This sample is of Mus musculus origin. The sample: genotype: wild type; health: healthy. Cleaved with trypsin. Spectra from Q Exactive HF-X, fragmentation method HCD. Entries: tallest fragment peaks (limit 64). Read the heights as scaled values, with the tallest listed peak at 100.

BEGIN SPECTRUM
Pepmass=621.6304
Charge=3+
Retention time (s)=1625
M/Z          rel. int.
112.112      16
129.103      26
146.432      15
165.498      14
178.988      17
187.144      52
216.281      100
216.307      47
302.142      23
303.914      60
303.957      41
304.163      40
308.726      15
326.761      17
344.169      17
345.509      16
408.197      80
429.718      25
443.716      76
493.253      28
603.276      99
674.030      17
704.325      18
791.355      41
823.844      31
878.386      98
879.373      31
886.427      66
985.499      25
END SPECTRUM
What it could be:
1. GHQGHVAAGAVSSTPSN(+0.98)ER	highly likely, 90%
PTMs: deamidation on N17; Molecular formula: C75H119N27O29; Theoretical neutral mass: 1861.8667 Da; Mass error: +1.4 ppm; Matched intensity: 53%; Cleavages seen: 8 of 18; Species: Mus musculus; Measured neutral mass: 1861.869 Da; Residues whose order the peaks leave open: G1-A7, A8-G9, P15-N17, E18-R19
Fragment matches: 304.163: y2, 603.276: y5, 302.142: y5++, 704.325: y6, 791.355: y7, 878.386: y8, 344.169: b7++, 408.197: b9++, 886.427: b10, 443.716: b10++, 985.499: b11, 493.253: b11++